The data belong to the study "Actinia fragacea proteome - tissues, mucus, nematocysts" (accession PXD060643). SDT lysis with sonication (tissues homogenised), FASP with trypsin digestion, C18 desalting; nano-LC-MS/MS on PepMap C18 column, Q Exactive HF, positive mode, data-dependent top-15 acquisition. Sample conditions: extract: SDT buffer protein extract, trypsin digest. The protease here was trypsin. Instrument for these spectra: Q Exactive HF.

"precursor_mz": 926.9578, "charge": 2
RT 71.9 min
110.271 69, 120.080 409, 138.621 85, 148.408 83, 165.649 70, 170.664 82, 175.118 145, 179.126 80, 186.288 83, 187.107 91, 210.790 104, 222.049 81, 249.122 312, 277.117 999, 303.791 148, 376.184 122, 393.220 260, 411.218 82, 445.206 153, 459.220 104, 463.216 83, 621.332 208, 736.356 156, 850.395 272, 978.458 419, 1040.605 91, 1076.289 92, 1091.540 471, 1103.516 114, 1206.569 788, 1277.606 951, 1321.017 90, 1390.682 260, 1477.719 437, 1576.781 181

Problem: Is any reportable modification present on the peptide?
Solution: No modifications to list.

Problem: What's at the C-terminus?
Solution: The residue is arginine (R).

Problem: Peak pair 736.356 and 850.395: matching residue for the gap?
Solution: Peak-to-peak difference 114.039; matches asparagine (N), residue mass 114.043.

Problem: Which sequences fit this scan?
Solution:
- FEVSLADLQNDEVAFR [99%]

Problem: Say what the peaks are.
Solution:
- b2, 277.117
- y11, 1277.606
- y10, 1206.569
- y9, 1091.540
- y13, 1477.719
- y8, 978.458
- imm(F), 120.080
- a2, 249.122
- y7, 850.395
- y12, 1390.682
- y3, 393.220
- y5, 621.332
- y14, 1576.781
- y6, 736.356
- b4-H2O, 445.206
- y1, 175.118
- b3, 376.184
- int VS, 187.107
- b4, 463.216

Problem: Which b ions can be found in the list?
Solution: b2, b3 and b4.